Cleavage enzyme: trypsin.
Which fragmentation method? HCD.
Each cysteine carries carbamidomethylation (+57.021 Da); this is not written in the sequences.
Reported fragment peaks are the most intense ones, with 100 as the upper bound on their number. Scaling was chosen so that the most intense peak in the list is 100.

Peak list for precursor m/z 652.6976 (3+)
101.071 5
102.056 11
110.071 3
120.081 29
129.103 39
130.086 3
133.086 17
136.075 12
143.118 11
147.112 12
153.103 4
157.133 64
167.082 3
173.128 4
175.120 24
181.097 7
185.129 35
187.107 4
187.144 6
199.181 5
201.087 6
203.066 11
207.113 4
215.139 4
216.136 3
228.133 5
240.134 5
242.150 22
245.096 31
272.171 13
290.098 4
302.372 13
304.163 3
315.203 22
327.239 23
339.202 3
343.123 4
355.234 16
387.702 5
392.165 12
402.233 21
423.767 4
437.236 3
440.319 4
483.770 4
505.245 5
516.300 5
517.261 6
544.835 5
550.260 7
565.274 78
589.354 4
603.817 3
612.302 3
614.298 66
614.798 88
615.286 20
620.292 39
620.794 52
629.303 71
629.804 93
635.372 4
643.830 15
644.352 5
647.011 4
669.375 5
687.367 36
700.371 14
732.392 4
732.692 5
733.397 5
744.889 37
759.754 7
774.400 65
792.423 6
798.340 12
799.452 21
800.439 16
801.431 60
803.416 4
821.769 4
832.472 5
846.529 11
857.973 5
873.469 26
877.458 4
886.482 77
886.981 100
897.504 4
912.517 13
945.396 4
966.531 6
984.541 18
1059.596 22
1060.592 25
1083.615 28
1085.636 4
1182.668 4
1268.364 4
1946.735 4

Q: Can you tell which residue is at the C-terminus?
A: K, that is, lysine.

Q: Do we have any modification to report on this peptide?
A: None to report.

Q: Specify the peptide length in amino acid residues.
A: It contains 20 residues.

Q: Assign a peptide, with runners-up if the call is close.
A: ALGILGRSESVVSGLDSPAK
Confidence: high, 99%
Alternatives: none

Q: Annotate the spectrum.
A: y1 (147.112) | y3 (315.203) | y4 (402.233) | y5 (517.261) | y7 (687.367) | y8 (774.400) | y8²⁺ (387.702) | y9 (873.469) | y9²⁺ (437.236) | y15²⁺ (744.889) | y16²⁺ (801.431) | y17²⁺ (857.973) | y18²⁺ (886.482) | b2 (185.129) | b3 (242.150) | b4 (355.234) | b9 (897.504) | b10 (984.541) | b11 (1083.615) | b12 (1182.668) | b13²⁺ (635.372) | y1-H2O (129.103) | y1-NH3 (130.086) | y13-NH3²⁺ (629.804) | y16-H2O²⁺ (792.423) | b10-H2O (966.531) | b10-H2O²⁺ (483.770) | a2 (157.133) | a4 (327.239) | precursor-NH3³⁺ (647.011) | E immonium (102.056) | y18²⁺ M+1 (886.981)

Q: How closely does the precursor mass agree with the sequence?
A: Since the calculated m/z is 652.6969, the error works out to +1.1 ppm.

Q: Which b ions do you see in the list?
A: b2, b3, b4, b9, b10, b11, b12 and b13.